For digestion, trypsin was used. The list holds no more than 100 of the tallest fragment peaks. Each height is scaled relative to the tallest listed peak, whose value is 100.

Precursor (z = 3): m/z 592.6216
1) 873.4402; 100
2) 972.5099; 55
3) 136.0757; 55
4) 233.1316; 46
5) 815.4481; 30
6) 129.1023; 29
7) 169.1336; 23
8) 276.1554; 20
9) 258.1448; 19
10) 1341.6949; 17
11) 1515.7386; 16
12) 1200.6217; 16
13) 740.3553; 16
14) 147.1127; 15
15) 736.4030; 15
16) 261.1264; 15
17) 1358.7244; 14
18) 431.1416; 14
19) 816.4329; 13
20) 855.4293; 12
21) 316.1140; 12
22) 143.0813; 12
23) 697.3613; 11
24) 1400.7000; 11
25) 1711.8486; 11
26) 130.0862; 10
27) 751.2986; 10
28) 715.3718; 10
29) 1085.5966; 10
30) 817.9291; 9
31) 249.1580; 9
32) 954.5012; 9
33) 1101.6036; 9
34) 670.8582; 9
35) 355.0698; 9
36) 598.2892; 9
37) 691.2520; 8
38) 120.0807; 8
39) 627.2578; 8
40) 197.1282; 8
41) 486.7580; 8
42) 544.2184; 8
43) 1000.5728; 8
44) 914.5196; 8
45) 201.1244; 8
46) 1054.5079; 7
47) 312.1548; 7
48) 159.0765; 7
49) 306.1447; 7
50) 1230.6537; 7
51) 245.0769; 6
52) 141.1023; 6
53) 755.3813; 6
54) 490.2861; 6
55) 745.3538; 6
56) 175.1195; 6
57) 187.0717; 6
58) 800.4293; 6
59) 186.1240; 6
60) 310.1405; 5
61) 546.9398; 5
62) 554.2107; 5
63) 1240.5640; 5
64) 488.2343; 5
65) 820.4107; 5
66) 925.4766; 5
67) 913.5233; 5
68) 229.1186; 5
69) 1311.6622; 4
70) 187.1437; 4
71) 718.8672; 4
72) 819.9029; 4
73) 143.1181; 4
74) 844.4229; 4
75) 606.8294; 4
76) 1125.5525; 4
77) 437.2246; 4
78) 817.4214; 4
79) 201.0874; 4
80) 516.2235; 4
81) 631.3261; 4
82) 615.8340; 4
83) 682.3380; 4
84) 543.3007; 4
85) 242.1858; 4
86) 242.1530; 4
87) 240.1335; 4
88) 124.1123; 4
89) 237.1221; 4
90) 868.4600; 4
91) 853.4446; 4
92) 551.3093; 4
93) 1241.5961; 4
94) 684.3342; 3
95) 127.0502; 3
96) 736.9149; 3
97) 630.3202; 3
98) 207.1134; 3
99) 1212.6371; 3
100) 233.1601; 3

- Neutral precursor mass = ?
  The m/z less the proton mass (1.00728), all multiplied by 3, is 1774.843 Da.

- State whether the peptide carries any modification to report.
  Yes. Modification entry: oxidation on M1.

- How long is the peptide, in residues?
  16 residues.

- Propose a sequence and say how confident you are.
  - M(ox)LDAEDIVGTARPDEK, 99%

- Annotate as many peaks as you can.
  {"y8": 873.44, "y9": 972.51, "a2": 233.13, "y1-H2O": 129.10, "y2": 276.16, "y2-H2O": 258.14, "y14": 1515.74, "y11": 1200.62, "y1": 147.11, "b2": 261.13, "internal DAED": 431.14, "y8-H2O": 855.43, "internal DAE": 316.11, "y6-H2O": 697.36, "y13": 1400.70, "y1-NH3": 130.09, "y6": 715.37, "y10": 1085.60, "y9-H2O": 954.50, "b6-CH4SO": 627.26, "b2-CH4SO": 197.13, "y9++": 486.76, "internal LD-CO": 201.12, "b3-CH4SO": 312.15, "internal GT": 159.08, "internal ED": 245.08, "internal DA": 187.07, "y4": 488.23, "internal LD": 229.12, "y12-H2O": 1311.66, "y8++": 437.22, "internal AE": 201.09, "y10++": 543.30, "b13-H2O++": 684.33}
Likely also present: AAYLQETGKPLDETLK, charge 3, m/z 592.98; its peaks: b2 143.08, b3 306.14, y4 490.29, y7 815.45, y9 1000.57, y11 1230.65